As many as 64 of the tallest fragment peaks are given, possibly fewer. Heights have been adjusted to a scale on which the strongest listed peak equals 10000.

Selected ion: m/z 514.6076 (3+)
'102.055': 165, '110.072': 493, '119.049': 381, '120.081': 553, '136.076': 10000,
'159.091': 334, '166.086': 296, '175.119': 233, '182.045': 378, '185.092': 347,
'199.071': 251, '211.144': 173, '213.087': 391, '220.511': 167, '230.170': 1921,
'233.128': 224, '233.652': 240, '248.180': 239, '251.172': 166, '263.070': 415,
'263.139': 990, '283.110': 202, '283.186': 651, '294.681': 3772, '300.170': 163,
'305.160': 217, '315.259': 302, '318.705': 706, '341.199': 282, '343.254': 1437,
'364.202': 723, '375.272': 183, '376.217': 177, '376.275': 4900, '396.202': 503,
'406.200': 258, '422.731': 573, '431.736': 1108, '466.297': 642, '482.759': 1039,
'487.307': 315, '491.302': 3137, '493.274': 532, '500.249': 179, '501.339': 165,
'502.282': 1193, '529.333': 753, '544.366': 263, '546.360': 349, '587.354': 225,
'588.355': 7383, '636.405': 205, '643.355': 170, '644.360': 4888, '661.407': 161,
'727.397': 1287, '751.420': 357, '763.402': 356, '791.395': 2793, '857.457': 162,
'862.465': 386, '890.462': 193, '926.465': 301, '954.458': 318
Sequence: [TMT6plex]-LWDM[Oxidation]YPDK[TMT6plex] (99%)
Mass error: +0.5 ppm | Share of listed intensity explained: 74% | Taxon: Oceanidesulfovibrio marinus
Fragment ions:
mz,ion
136.076,imm. Y
159.091,imm. W
185.092,int PD-CO
213.087,int PD
230.170,whole tag
263.070,int DM[Oxidation]
294.681,y3 2+
315.259,a1
343.254,b1
376.275,y1
491.302,y2
493.274,parent-CH4SO 3+
501.339,a2
529.333,b2
588.355,y3
644.360,b3
727.397,b4-CH4SO
751.420,y4
763.402,a4
791.395,b4
890.462,b5-CH4SO
926.465,a5
954.458,b5

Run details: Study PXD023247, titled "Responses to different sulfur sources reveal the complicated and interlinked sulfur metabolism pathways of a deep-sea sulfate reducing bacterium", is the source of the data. The biological material was derived from Oceanidesulfovibrio marinus. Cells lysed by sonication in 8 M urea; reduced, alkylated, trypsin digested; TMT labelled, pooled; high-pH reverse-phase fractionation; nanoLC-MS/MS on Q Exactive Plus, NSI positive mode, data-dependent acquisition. Sample details: run type: fraction series; strain: CS1; material: cells. The digestion used trypsin. Spectra were acquired by HCD fragmentation; the instrument was Q Exactive Plus.